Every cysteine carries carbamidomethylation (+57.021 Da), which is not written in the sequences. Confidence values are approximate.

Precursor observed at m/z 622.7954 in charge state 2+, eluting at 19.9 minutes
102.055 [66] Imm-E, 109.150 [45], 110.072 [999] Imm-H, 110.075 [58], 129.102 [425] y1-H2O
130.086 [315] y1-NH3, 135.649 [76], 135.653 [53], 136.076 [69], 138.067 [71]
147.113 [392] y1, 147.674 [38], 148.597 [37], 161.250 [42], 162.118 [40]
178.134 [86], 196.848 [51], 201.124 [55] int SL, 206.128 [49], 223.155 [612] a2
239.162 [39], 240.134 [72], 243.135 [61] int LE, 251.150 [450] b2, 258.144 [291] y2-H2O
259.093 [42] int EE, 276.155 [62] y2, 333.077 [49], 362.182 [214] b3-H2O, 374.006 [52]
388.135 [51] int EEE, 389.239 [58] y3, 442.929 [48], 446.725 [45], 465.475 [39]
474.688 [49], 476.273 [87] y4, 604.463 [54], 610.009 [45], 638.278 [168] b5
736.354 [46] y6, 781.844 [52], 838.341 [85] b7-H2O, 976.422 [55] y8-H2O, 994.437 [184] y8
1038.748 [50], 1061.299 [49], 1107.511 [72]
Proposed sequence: HLEEEMSLEK (99%)
Mods: none
Molecular formula: C52H85N13O20S
Theoretical neutral mass: 1243.5755 Da
Bonds covered: 7 of 9
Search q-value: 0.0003
Observed mass: 1243.576 Da
Residues whose order the peaks leave open: H1-L2

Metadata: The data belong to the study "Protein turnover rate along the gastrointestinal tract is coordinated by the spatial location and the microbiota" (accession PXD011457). Sampled organism(s): Mus musculus. Experimental condition: fraction: SAX fraction pH 3. Enzyme used for proteolysis: trypsin. The data were collected using HCD fragmentation.